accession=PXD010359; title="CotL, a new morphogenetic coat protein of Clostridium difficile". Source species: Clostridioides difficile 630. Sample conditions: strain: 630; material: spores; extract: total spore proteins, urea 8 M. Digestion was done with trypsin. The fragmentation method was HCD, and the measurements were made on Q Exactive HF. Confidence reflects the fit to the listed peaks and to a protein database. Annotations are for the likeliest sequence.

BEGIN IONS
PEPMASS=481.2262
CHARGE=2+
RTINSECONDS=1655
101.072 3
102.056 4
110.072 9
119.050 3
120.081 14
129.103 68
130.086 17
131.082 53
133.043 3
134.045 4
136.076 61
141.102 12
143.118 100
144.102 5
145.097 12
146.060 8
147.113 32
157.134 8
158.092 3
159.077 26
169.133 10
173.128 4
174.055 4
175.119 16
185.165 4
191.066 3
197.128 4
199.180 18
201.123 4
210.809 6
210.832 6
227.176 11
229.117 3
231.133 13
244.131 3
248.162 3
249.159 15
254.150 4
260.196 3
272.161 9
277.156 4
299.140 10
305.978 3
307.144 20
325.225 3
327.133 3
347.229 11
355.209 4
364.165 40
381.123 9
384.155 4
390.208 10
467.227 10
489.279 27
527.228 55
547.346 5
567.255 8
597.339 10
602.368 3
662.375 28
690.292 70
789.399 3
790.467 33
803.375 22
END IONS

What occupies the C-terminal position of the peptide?
Residue: lysine (K).

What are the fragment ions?
147.113: y1 +K
307.144: y2 +C[+57.0215]
364.165: y3 +G
527.228: y4 +Y
690.292: y5 +Y
803.375: y6 +I
159.077: b2 +SA
272.161: b3 +I
129.103: y1-H2O
130.086: y1-NH3
254.150: b3-H2O
131.082: a2
249.159: IY-CO internal
277.156: IY internal
299.140: YY-CO internal
327.133: YY internal
381.123: YGC[+57.0215] internal
384.155: YYG internal
133.043: C(cam) immonium
136.076: Y immonium

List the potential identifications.
SAIYYGC[+57.0215]K (firm, 99%)

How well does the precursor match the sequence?
m/z calculated: 481.2260. Resulting error: +0.4 ppm.

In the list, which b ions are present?
b2 and b3.

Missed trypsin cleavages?
No.